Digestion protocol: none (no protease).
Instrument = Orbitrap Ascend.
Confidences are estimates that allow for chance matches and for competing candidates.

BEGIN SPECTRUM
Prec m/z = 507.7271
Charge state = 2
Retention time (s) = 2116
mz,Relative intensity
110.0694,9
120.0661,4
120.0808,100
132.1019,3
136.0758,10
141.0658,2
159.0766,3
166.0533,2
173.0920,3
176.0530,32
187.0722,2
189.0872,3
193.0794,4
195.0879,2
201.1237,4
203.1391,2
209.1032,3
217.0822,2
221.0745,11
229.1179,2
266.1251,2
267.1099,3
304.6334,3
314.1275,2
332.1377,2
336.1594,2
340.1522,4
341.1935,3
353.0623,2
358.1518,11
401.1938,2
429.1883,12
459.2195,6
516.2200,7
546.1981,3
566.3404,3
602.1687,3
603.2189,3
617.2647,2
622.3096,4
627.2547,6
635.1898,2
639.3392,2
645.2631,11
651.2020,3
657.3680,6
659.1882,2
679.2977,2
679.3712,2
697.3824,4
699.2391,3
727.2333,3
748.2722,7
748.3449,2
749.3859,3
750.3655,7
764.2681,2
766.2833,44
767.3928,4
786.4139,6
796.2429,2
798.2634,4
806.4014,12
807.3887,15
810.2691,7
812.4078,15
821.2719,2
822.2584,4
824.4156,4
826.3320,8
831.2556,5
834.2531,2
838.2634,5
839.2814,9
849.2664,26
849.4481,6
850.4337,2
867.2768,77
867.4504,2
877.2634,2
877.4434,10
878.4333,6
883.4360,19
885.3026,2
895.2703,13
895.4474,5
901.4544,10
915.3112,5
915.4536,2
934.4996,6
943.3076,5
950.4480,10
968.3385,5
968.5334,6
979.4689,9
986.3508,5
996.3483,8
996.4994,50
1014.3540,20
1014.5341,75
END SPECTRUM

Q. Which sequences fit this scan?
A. HEFGHAM[Oxidation]GL
Confidence: fairly high, 90%

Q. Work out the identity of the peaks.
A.
- imm(H), 110.0694
- imm(F), 120.0808
- y1+, 132.1019
- b2+, 267.1099
- b5++, 304.6334
- y3+, 336.1594
- b6++, 340.1522
- b6+, 679.2977
- y7+, 748.3449
- b7+, 826.3320

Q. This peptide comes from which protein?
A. 72 kDa type IV collagenase (MMP2, P08253), residues 403 to 411.

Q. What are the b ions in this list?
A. b2, b5, b6 and b7.

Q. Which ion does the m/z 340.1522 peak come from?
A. m/z 340.1522 is b6++: the first 6 residues (HEFGHA), charge 2+.

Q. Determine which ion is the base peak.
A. m/z 120.0808 is identified as imm(F), representing the immonium ion of phenylalanine.